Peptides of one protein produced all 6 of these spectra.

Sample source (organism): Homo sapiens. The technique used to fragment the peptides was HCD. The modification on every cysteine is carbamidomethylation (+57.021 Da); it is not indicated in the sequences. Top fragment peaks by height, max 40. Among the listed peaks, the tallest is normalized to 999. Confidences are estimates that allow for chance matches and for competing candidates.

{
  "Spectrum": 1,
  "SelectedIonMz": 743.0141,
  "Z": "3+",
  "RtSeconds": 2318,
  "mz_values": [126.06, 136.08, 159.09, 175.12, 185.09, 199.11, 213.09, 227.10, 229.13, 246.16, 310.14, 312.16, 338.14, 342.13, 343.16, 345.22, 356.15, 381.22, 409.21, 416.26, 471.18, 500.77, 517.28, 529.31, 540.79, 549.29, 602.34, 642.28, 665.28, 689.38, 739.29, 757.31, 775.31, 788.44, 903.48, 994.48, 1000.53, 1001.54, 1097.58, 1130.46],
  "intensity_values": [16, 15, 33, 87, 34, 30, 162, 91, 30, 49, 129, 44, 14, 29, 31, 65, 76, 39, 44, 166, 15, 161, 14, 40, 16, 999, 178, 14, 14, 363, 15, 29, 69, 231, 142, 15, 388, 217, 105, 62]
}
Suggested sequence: AGVDSTEDPEEPPDVSWAVAR (secure, 99%)
Peak identities: 549.29 -> y(10)++, 1000.53 -> y(9), 689.38 -> y(6), 788.44 -> y(7), 602.34 -> y(5), 416.26 -> y(4), 213.09 -> int. DP, 500.77 -> y(9)++, 903.48 -> y(8), 310.14 -> int. PPD, 1097.58 -> y(10), 227.10 -> int. PE, 175.12 -> y(1), 356.15 -> int. PEE, 775.31 -> b(8), 345.22 -> y(3), 1130.46 -> b(11), 246.16 -> y(2), 312.16 -> int. PDV, 409.21 -> int. PPDV, 185.09 -> int. DP-CO, 159.09 -> W immonium, 343.16 -> b(4), 199.11 -> int. PE-CO, 229.13 -> y(2)-NH3, 757.31 -> b(8)-H2O, 342.13 -> int. EDP, 471.18 -> int. EDPE, 338.14 -> int. PEE-H2O, 642.28 -> b(7)-H2O, 665.28 -> int. PEEPPD

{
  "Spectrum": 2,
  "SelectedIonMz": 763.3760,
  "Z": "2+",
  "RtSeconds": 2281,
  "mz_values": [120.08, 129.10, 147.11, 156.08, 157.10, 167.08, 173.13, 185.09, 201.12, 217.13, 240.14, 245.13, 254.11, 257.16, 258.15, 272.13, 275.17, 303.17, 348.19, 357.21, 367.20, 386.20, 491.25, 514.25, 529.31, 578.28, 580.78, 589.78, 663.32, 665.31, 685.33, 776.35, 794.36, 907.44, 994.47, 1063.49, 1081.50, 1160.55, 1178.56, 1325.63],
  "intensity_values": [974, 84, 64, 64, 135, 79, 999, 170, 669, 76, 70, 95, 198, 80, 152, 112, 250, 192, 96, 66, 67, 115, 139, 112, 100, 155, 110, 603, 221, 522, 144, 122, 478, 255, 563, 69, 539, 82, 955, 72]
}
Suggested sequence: SLFPSSLESSSEQK (secure, 99%)
Peak identities: 173.13 -> a(2), 120.08 -> F immonium, 1178.56 -> y(11), 201.12 -> b(2), 589.78 -> y(11)++, 994.47 -> y(9), 1081.50 -> y(10), 665.31 -> y(6), 794.36 -> y(7), 907.44 -> y(8), 275.17 -> y(2), 663.32 -> y(12)++, 254.11 -> int. PSS-H2O, 185.09 -> int. PS, 578.28 -> y(5), 258.15 -> y(2)-NH3, 491.25 -> y(4), 157.10 -> int. PS-CO, 776.35 -> y(7)-H2O, 386.20 -> y(3)-H2O, 514.25 -> int. PSSLE, 272.13 -> int. PSS, 580.78 -> y(11)-H2O++, 348.19 -> b(3), 245.13 -> int. FP, 129.10 -> y(1)-H2O, 1160.55 -> y(11)-H2O, 257.16 -> y(2)-H2O, 167.08 -> int. PS-H2O, 217.13 -> int. FP-CO, 1325.63 -> y(12), 1063.49 -> y(10)-H2O, 147.11 -> y(1)

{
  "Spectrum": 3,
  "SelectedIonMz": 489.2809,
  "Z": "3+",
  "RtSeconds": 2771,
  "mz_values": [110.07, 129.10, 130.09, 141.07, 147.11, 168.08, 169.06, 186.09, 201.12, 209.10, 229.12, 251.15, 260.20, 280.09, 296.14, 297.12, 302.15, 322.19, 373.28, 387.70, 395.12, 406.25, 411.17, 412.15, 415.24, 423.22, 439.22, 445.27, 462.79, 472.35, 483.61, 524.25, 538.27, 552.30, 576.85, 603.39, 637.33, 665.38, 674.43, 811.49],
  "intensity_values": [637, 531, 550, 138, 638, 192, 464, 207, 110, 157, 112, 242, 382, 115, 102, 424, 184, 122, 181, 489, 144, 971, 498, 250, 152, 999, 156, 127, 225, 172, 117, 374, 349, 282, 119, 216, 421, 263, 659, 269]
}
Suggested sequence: QGQDLLHAMVLLK (secure, 99%)
Peak identities: 423.22 -> b(8)-H2O++, 406.25 -> y(7)++, 674.43 -> y(6), 147.11 -> y(1), 110.07 -> H immonium, 130.09 -> y(1)-NH3, 129.10 -> y(1)-H2O, 411.17 -> b(4)-H2O, 387.70 -> b(7)-H2O++, 169.06 -> b(2)-NH3, 297.12 -> b(3)-NH3, 637.33 -> b(6)-H2O, 260.20 -> y(2), 524.25 -> b(5)-H2O, 538.27 -> b(10)-H2O++, 811.49 -> y(7), 412.15 -> b(4)-NH3, 251.15 -> int. LH, 462.79 -> y(8)++, 603.39 -> y(5), 186.09 -> b(2), 168.08 -> b(2)-H2O, 302.15 -> int. AMV, 373.28 -> y(3), 472.35 -> y(4), 209.10 -> int. HA, 439.22 -> int. HAMV, 415.24 -> int. AMVL, 322.19 -> int. LHA, 576.85 -> y(10)++, 229.12 -> int. DL, 201.12 -> int. DL-CO, 296.14 -> b(3)-H2O

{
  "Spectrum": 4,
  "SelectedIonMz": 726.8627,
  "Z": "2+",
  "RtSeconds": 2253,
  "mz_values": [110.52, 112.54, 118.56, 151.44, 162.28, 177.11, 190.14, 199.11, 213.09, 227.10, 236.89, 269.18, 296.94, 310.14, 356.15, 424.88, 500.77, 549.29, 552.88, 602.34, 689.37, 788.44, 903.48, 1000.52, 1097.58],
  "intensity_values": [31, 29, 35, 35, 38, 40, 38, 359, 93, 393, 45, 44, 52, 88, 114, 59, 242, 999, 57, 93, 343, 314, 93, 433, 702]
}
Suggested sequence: PEEPPDVSWAVAR (secure, 99%)
Peak identities: 549.29 -> y(10)++, 1097.58 -> y(10), 1000.52 -> y(9), 227.10 -> b(2), 199.11 -> a(2), 689.37 -> y(6), 788.44 -> y(7), 500.77 -> y(9)++, 356.15 -> b(3), 213.09 -> int. PD, 602.34 -> y(5), 903.48 -> y(8), 310.14 -> int. PPD

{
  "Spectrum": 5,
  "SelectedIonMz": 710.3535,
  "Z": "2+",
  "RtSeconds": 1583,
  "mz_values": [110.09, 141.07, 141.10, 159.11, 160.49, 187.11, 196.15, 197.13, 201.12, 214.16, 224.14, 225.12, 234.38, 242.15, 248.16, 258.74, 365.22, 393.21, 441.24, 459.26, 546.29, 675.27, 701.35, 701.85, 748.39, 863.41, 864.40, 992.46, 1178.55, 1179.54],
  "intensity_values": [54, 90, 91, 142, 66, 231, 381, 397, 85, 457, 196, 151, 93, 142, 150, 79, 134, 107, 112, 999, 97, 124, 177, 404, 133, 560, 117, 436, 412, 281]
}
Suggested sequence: QLSVEDTTSPNTK (secure, 99%)
Peak identities: 459.26 -> y(4), 863.41 -> y(8), 214.16 -> a(2), 992.46 -> y(9), 1178.55 -> y(11), 701.85 -> prec-NH3++, 187.11 -> int. SV, 224.14 -> b(2)-H2O, 701.35 -> prec-H2O++, 225.12 -> b(2)-NH3, 248.16 -> y(2), 242.15 -> b(2), 159.11 -> int. SV-CO, 748.39 -> y(7), 441.24 -> y(4)-H2O, 546.29 -> y(5), 201.12 -> int. LS

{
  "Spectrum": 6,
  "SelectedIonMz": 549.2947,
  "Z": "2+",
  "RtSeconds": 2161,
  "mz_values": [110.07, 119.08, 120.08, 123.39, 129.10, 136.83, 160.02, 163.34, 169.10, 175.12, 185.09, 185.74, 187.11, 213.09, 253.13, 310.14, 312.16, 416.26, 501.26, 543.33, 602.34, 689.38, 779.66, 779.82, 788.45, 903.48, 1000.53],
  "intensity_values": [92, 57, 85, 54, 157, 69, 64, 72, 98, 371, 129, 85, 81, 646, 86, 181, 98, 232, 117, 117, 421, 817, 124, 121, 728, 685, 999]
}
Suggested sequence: PPDVSWAVAR (secure, 99%)
Peak identities: 1000.53 -> y(9), 689.38 -> y(6), 788.45 -> y(7), 903.48 -> y(8), 213.09 -> int. PD, 602.34 -> y(5), 175.12 -> y(1), 416.26 -> y(4), 310.14 -> b(3), 185.09 -> int. PD-CO, 169.10 -> int. VS-H2O, 312.16 -> int. PDV, 187.11 -> int. VS

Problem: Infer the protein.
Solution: TIR domain-containing adapter molecule 1 (TICAM1, Q8IUC6).

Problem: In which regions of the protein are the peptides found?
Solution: QGQDLLHAMVLLK (38-50), AGVDSTEDPEEPPDVSWAVAR (78-98), PEEPPDVSWAVAR (86-98), PPDVSWAVAR (89-98), QLSVEDTTSPNTK (335-347), SLFPSSLESSSEQK (380-393).

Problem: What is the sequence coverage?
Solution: 61 of 712 residues covered (9%).